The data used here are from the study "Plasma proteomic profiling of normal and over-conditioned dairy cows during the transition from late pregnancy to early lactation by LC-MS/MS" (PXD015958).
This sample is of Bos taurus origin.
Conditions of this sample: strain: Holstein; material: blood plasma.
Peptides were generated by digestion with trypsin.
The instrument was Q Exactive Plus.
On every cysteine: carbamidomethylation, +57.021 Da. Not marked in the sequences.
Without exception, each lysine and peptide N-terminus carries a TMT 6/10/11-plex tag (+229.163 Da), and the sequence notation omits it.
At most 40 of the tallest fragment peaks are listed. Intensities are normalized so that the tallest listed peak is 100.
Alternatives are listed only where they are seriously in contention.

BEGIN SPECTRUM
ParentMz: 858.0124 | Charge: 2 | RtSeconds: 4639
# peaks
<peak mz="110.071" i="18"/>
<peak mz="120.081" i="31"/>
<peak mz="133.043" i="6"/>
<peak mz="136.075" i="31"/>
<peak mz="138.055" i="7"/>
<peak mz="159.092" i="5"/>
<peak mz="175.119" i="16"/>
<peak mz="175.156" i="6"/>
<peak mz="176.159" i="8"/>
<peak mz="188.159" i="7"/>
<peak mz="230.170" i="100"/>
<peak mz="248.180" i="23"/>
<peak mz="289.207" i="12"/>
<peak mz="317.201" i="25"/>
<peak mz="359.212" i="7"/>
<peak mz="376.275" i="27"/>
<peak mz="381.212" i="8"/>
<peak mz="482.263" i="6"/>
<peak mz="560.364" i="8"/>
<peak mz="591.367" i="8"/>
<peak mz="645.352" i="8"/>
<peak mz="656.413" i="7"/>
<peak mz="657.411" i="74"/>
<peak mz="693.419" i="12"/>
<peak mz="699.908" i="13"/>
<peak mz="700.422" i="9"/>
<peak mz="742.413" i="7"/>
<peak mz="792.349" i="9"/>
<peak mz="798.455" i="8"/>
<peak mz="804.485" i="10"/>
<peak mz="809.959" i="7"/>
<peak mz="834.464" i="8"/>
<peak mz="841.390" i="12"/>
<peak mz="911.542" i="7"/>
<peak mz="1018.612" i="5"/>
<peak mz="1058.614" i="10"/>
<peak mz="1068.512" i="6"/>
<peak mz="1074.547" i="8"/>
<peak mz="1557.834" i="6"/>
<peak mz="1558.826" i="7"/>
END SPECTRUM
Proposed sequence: SPPSVTLFPPSK (99%)
Modifications: only the fixed ones | Molecular formula: C75[13C]8H133N15[15N]2O21 | Mass error: +1.8 ppm | Explained intensity: 58% | Order not shown by the fragments: P2-V5, P10-S11
Ion assignments: intact tag at 230.170 | y4 at 657.411 | immonium F at 120.081 | y1 at 376.275 | b1 at 317.201 | y11^2+ at 699.908 | a1 at 289.207 | y5 at 804.485 | b8 at 1058.614 | internal-PPSV at 381.212 | y3 at 560.364 | b6 at 798.455 | b7 at 911.542 | internal-PPSVT at 482.263 | y7 at 1018.612